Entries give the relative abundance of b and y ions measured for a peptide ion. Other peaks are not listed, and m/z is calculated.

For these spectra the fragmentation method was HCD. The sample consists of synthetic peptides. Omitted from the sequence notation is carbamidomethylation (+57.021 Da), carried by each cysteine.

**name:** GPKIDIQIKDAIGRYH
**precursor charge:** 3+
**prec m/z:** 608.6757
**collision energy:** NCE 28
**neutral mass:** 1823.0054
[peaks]
156.077,999 y1+; 831.411,819 y7+; 771.425,699 y13++; 714.883,569 y12++;
835.473,519 y14++; 532.263,430 y4+; 716.384,360 y6+; 865.514,330 b8+;
480.257,300 y8++; 657.370,300 y11++; 752.430,300 b7+; 554.822,260 b10++;
959.506,260 y8+; 396.261,250 b4+; 645.347,240 y5+; 283.176,230 b3+;
511.287,230 b5+; 155.081,200 b2+; 624.372,170 b6+; 590.340,160 b11++;
753.444,160 b14++; 376.719,110 b7++; 536.799,100 y9++; 1072.590,90 y9+;
600.828,70 y10++; 319.140,40 y2+; 323.177,30 y5++; 358.696,30 y6++;
416.209,30 y7++; 475.241,20 y3+; 497.308,20 b9++

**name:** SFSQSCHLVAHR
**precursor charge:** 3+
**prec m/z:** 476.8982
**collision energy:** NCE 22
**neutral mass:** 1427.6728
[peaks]
597.793,999 y10++; 235.108,120 b2+; 490.248,70 y8++; 554.277,60 y9++;
383.215,20 y3+; 482.283,20 y4+; 671.328,20 y11++; 322.140,10 b3+;
446.732,10 y7++

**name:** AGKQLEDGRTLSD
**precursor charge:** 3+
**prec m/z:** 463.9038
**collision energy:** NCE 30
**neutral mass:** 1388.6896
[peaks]
763.358,999 y7+; 134.045,949 y1+; 221.077,759 y2+; 648.331,470 y6+;
385.219,450 b4+; 498.303,440 b5+; 528.775,340 b10++; 659.833,260 y12++;
257.161,210 b3+; 585.317,210 b11++; 314.177,200 b6++; 628.833,180 b12++;
129.066,170 b2+; 892.401,160 y8+; 478.251,150 b9++; 631.323,150 y11++;
742.373,90 b7+; 1005.485,80 y9+; 627.346,70 b6+; 371.690,50 b7++;
1133.543,30 y10+; 249.655,20 b5++; 1056.543,20 b10+

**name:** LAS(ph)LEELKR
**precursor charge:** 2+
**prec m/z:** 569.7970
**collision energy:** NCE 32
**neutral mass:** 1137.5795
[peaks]
674.383,999 y5+; 545.341,589 y4+; 787.467,549 y6+; 175.119,350 y1+;
185.128,260 b2+; 416.298,240 y3+; 954.466,180 y7+; 303.214,150 y2+;
352.127,130 b3+; 394.237,110 y6++; 477.736,110 y7++; 337.695,80 y5++;
513.255,30 y8++

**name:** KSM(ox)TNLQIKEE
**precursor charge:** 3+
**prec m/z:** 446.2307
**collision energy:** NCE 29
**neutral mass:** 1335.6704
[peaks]
518.282,999 y4+; 578.260,759 b5+; 405.198,649 y3+; 646.341,350 y5+;
691.344,320 b6+; 148.060,280 y1+; 346.176,210 b6++; 289.634,160 b5++;
363.170,130 b3+; 464.217,110 b4+; 277.103,90 y2+; 380.216,60 y6++;
759.425,60 y6+; 819.403,50 b7+; 259.645,40 y4++; 216.134,30 b2+;
595.316,30 b10++; 232.612,10 b4++; 410.205,10 b7++

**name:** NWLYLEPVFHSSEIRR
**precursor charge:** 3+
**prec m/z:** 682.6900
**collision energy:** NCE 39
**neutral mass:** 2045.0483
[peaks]
614.333,999 y10++; 175.119,470 y1+; 816.928,400 y13++; 301.130,320 b2+;
414.214,310 b3+; 735.397,300 y12++; 873.470,300 y14++; 516.273,220 y8++;
678.855,170 y11++; 442.738,110 y7++; 747.411,110 y6+; 1227.659,110 y10+;
884.470,90 y7+; 1031.538,70 y8+; 1015.525,50 b8+; 444.304,40 y3+;
660.379,40 y5+; 374.209,30 y6++; 650.330,30 b10++; 858.425,30 b14++;
331.220,20 y2+

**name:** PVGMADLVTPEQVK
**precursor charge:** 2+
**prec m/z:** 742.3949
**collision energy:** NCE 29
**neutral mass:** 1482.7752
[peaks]
1287.661,999 y12+; 600.335,500 y5+; 701.383,460 y6+; 1028.562,460 y9+;
1099.599,420 y10+; 800.451,330 y7+; 197.128,290 b2+; 254.150,270 b3+;
913.535,250 y8+; 385.190,180 b4+; 783.407,160 b8+; 571.254,100 b6+;
1230.640,90 y11+; 684.339,80 b7+; 884.455,80 b9+; 456.228,50 b5+

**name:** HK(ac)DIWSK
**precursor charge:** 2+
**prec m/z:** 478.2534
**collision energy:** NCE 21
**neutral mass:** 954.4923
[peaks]
818.441,999 y6+; 234.145,869 y2+; 648.335,789 y5+; 722.362,769 b5+;
308.172,739 b2+; 423.199,709 b3+; 533.308,669 y4+; 809.394,629 b6+;
147.113,619 y1+; 536.283,480 b4+; 420.224,220 y3+; 361.685,40 b5++;
409.724,30 y6++